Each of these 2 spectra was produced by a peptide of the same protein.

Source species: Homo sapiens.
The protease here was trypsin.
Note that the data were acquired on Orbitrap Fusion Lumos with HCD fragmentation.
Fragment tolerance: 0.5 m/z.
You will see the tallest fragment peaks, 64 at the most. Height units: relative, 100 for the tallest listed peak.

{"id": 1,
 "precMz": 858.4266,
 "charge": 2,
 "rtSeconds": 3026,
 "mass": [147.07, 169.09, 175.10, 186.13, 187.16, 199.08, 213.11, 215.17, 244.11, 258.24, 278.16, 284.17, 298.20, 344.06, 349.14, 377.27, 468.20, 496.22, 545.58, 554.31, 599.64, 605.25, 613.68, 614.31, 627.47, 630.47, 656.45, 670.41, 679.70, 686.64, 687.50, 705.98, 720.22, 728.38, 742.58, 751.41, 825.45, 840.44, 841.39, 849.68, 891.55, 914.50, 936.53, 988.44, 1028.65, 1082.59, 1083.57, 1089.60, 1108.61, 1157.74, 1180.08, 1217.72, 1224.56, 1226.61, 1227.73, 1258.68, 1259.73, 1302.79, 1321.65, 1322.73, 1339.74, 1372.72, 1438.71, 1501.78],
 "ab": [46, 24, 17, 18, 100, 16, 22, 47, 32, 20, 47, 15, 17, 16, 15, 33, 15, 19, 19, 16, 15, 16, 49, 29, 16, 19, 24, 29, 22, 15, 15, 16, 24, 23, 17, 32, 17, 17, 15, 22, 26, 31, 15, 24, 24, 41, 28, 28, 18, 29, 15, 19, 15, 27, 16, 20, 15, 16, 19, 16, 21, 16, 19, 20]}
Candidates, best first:
1. TIENTEHYTHLVMK: 0.99
Assigned peaks: 187.16 (a2) | 613.68 (b10 2+) | 278.16 (y2) | 215.17 (b2) | 147.07 (y1) | 377.27 (y3) | 751.41 (y12 2+) | 1157.74 (y9) | 670.41 (b6-H2O or b11 2+) | 1089.60 (b9) | 1226.61 (b10) | 891.55 (y7) | 988.44 (b8) | 1028.65 (y8) | 728.38 (y6) | 849.68 (parent-H2O 2+) | 1339.74 (b11) | 1258.68 (y10) | 1501.78 (y12) | 1438.71 (b12) | 1321.65 (b11-H2O) | 825.45 (b7) | 742.58 (y12-H2O 2+) | 1227.73 (b10 M+1) | 1372.72 (y11) | 1322.73 (b11-H2O M+1) | 627.47 (y5) | 1259.73 (y10 M+1)

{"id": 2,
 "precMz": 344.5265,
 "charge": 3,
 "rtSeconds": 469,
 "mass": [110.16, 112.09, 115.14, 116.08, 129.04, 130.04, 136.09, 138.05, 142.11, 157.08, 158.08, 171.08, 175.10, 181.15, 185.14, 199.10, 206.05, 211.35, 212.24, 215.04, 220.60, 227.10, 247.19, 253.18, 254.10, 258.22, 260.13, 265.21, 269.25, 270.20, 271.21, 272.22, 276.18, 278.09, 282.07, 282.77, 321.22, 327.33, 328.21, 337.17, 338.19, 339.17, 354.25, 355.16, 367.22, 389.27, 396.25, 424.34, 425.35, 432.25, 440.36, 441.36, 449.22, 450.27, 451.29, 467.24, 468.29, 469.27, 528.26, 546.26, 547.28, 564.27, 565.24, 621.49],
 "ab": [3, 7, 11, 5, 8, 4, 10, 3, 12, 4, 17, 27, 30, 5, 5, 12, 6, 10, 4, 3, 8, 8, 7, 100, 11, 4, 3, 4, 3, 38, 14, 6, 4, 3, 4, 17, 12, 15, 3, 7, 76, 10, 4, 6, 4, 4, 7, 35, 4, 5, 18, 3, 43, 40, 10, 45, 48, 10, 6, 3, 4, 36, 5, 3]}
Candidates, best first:
1. LRPTPEYR: 0.99
Assigned peaks: 253.18 (b2-NH3) | 338.19 (y2) | 468.29 (b4) | 467.24 (y3) | 449.22 (y3-H2O) | 270.20 (b2) | 564.27 (y4) | 175.10 (y1) | 282.77 (y4 2+) | 158.08 (y1-NH3) | 321.22 (y2-NH3) | 136.09 (immonium Y) | 469.27 (b4 M+1) | 157.08 (y1-H2O) | 367.22 (b3)

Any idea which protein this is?
Titin (TTN, Q8WZ42).